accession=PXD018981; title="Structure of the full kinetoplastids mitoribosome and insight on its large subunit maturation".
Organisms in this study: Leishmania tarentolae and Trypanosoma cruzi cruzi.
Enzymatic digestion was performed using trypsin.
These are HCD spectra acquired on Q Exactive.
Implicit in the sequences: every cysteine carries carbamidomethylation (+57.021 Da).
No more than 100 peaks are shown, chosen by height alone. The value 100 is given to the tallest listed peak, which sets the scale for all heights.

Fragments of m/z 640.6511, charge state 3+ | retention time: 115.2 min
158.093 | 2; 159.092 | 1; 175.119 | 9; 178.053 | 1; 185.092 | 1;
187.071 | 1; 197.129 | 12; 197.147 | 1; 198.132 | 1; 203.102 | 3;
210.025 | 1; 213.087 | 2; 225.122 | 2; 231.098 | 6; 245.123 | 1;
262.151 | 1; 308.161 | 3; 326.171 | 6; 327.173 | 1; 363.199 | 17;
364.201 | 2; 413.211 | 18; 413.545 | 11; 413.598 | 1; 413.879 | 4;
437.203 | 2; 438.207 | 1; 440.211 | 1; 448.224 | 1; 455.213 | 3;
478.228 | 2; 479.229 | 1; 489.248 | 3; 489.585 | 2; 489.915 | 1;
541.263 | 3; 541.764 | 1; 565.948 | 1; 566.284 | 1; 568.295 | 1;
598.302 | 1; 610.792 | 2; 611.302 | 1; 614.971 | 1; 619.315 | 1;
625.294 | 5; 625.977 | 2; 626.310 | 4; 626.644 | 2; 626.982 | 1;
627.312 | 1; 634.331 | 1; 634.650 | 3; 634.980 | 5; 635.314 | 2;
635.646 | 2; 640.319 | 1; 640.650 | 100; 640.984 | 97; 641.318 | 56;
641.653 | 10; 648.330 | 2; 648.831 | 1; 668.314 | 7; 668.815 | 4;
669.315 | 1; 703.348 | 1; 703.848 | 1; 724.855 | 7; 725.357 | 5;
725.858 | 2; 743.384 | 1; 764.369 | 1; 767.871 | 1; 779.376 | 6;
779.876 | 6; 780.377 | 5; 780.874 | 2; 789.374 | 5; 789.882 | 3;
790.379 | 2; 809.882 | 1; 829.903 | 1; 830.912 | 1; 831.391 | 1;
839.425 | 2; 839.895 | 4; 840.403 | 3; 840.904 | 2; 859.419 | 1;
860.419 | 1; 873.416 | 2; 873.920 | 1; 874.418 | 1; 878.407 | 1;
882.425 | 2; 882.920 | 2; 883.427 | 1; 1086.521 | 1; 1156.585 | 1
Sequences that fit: {"[Gln->pyro-Glu]-QITEIDRWNRFDTSR": "very strong, 99%"}
Mods: cyclisation to pyroglutamate on the N-terminus; Mass error: +1.5 ppm; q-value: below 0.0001; Source protein: Uncharacterized protein (LtaPh_2719700, A0A640KKQ5); Location: 1072-1086; Precursor neutral mass: 1918.931 Da
Identified fragments: y1 at 175.12, y2 at 262.15, y3 at 363.20, y4 at 478.23, y5 at 625.29, y7^2+ at 448.22, y8^2+ at 541.26, y9^2+ at 619.32, y13^3+ at 565.95, b2 at 225.12, b3 at 326.17, b4 at 455.21, b5 at 568.30, b7 at 839.43, b10^2+ at 648.33, b12^2+ at 779.38, b13^2+ at 829.90, b14^2+ at 873.42, y1-NH3 at 158.09, y2-NH3 at 245.12, y6-NH3 at 764.37, y7-NH3 at 878.41, y10-NH3^2+ at 668.31, y11-NH3^2+ at 724.86, y12-NH3^2+ at 789.37, y13-NH3^2+ at 839.90, b3-H2O at 308.16, b4-H2O at 437.20, a2 at 197.13, p-H2O^3+ at 634.65, p-NH3^3+ at 634.98, p^3+ at 640.65, int TE-CO at 203.10, int TE-H2O at 213.09, int TE at 231.10, immonium W at 159.09, a2 13C at 198.13, b3 13C at 327.17, y3 13C at 364.20, b4-H2O 13C at 438.21, y4 13C at 479.23, y8^2+ 13C at 541.76, y13^3+ 13C at 566.28, p-NH3^3+ 13C at 635.31, p-NH3^3+ 13C2 at 635.65, p^3+ 13C at 640.98, p^3+ 13C2 at 641.32, p^3+ 13C3 at 641.65, b10^2+ 13C at 648.83, y10-NH3^2+ 13C at 668.82, y10-NH3^2+ 13C2 at 669.32, y11-NH3^2+ 13C at 725.36, y11-NH3^2+ 13C2 at 725.86, b12^2+ 13C at 779.88, b12^2+ 13C2 at 780.38, b12^2+ 13C3 at 780.87, y12-NH3^2+ 13C at 789.88, y12-NH3^2+ 13C2 at 790.38, y13-NH3^2+ 13C at 840.40, y13-NH3^2+ 13C2 at 840.90, b14^2+ 13C at 873.92, b14^2+ 13C2 at 874.42